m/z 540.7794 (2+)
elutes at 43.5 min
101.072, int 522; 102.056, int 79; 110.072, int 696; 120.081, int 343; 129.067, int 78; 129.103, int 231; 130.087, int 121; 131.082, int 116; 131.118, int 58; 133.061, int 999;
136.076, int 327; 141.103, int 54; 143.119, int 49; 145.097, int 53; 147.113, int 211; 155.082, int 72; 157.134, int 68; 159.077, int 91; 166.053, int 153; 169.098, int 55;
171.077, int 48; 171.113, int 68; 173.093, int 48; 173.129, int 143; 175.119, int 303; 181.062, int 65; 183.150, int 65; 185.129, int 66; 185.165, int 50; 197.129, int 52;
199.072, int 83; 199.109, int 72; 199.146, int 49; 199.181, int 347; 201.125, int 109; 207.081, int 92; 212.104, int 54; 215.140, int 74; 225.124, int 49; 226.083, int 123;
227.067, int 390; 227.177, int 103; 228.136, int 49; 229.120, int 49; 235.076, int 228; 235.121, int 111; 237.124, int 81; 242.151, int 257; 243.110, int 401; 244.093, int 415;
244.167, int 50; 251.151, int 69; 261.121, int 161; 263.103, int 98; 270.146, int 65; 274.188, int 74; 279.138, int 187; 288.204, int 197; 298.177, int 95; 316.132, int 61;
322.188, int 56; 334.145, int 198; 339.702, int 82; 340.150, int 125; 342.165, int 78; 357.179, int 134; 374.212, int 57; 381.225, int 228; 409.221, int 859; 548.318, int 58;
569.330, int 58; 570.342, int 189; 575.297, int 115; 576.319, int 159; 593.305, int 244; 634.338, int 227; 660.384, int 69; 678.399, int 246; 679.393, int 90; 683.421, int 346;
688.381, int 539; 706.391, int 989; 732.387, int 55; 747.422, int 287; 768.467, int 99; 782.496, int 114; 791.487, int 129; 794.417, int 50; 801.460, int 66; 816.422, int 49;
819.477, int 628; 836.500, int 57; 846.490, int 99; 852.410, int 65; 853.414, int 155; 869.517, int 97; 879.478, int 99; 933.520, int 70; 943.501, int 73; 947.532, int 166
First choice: M[Oxidation]SVLNM[Oxidation]VVR
Confidence in the match: 90%
Modified residues: oxidation on M1 and oxidation on M6; Formula: C44H81N13O14S2; Cleavages seen: 6 of 8; Observed mass: 1079.544 Da; Residues the ladder does not order: N5-V7
Peak annotations: 683.421: y6-CH4SO; 175.119: y1; 747.422: y6; 235.076: b2; 634.338: y5; 334.145: b3; 570.342: y5-CH4SO; 782.496: y7-CH4SO; 846.490: y7; 207.081: a2; 274.188: y2; 933.520: y8; 270.146: b3-CH4SO; 316.132: b3-H2O; 374.212: y6²⁺; 171.077: b2-CH4SO

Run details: The sample derives from Homo sapiens. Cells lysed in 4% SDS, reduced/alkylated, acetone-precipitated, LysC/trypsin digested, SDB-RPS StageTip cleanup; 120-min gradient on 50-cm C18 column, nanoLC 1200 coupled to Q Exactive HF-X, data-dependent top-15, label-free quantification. Sample conditions: strain: U-2 OS; material: cells. Proteins were cut into peptides with trypsin. Which fragmentation method? HCD.